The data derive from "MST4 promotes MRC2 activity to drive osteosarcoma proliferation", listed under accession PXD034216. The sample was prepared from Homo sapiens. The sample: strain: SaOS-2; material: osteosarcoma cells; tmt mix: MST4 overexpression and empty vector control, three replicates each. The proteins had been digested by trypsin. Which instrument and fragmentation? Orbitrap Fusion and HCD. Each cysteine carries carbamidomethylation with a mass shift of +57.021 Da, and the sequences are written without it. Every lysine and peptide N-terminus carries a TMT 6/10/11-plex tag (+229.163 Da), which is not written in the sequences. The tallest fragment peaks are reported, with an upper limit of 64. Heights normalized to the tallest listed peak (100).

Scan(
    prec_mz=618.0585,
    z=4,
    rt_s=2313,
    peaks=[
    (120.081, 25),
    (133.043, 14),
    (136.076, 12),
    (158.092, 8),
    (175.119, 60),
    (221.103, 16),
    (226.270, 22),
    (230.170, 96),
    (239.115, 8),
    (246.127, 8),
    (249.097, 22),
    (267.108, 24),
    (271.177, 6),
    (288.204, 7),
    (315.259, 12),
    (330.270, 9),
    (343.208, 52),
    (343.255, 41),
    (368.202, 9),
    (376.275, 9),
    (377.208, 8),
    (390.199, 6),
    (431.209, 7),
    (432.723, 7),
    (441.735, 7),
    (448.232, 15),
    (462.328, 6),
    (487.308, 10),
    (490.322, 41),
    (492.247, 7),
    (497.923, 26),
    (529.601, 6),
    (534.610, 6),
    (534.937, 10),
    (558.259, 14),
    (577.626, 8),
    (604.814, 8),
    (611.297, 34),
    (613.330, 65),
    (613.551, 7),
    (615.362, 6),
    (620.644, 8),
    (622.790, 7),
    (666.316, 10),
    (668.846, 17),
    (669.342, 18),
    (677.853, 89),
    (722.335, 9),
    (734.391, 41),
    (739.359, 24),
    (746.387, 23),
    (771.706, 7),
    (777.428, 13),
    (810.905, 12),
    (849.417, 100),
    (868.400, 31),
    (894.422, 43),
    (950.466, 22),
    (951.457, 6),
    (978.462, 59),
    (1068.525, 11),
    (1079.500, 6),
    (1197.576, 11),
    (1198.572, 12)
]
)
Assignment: LFEDDEHEKEQYCIR
Chance of being right: 0.99
Alternatives: none found
Formula: C102[13C]8H167N25[15N]2O35S
Monoisotopic mass: 2468.2048 Da
Bond coverage: 13 of 14
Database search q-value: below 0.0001
Organism: Homo sapiens
Neutral mass: 2468.205 Da
Order not fixed by the main ion series: E3-D4
Interpreted peaks: b5+ at 849.417, tag ion at 230.170, y8++ at 677.853, y7++ at 613.330, y1+ at 175.119, b6+ at 978.462, b1+ at 343.255, b4+ at 734.391, b2+ at 490.322, y4+ at 611.297, y6+ at 868.400, y9+++ at 497.923, immonium F at 120.081, y5+ at 739.359, internal-EH at 267.108, y9++ at 746.387, a6+ at 950.466, internal-EH-H2O at 249.097, y8-NH3++ at 669.342, y8-H2O++ at 668.846, y3+ at 448.232, b7++ at 558.259, immonium C(cam) at 133.043, immonium Y at 136.076, a1+ at 315.259, y10++ at 810.905, internal-EK at 487.308, y5-NH3+ at 722.335, b10+++ at 577.626, y7-NH3++ at 604.814, y1-NH3+ at 158.092, internal-EH-CO at 239.115, b8++ at 622.790, precursor-H2O++++ at 613.551, y3-NH3+ at 431.209, y2+ at 288.204, internal-KEQ at 615.362, y2-NH3+ at 271.177, b9+++ at 534.610, a2+ at 462.328